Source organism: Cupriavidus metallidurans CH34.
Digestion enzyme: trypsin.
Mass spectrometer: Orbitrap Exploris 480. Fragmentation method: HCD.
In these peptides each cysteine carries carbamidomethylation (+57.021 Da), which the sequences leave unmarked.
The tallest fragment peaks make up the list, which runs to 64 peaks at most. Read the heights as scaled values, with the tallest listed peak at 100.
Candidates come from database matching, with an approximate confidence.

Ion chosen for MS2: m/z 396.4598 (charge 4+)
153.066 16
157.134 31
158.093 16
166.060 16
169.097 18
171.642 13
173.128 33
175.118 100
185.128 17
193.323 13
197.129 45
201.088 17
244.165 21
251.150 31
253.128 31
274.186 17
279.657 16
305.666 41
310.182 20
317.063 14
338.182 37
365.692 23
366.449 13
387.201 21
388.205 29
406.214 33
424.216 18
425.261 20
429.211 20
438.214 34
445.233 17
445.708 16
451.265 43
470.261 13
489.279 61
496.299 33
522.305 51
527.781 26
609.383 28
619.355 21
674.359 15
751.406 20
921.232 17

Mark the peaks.
y1 at 175.118; y4 at 522.305; y3 at 451.265; y2 at 338.182; b8-18^2 at 438.214; b2 at 251.150; b3 at 388.205; y5 at 619.355; y5^2 at 310.182; internal HHIG at 445.233; b5^2 at 279.657; y1-17 at 158.093

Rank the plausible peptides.
1) IHHIGM[+15.9949]STAPALYR [firm, 99%]

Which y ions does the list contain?
y1, y2, y3, y4 and y5.

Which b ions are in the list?
b2, b3 and b5.

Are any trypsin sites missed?
Missed sites: 0.